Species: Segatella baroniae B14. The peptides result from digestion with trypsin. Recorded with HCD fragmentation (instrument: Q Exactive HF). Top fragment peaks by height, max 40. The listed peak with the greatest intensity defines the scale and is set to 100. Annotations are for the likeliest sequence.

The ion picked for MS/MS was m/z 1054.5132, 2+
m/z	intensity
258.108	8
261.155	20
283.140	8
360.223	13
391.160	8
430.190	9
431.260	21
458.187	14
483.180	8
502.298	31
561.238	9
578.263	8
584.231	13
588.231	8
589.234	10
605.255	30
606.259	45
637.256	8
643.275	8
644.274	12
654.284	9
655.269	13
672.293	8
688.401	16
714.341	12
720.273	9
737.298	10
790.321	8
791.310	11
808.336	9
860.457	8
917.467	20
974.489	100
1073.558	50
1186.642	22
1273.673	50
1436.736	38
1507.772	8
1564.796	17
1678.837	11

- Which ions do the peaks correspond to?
  261.155 is y2; 360.223 is y3; 431.260 is y4; 502.298 is y5; 688.401 is y7; 917.467 is y10; 974.489 is y11; 1073.558 is y12; 1186.642 is y13; 1273.673 is y14; 1436.736 is y15; 1507.772 is y16; 1564.796 is y17; 1678.837 is y18; 430.190 is b4; 672.293 is b7; 283.140 is b3-H2O; 584.231 is b6-NH3; 654.284 is b7-H2O; 655.269 is b7-NH3; 258.108 is int. QE

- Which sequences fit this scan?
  {"ATQENGAYSLVGGGDSVAAVNK": "99%"}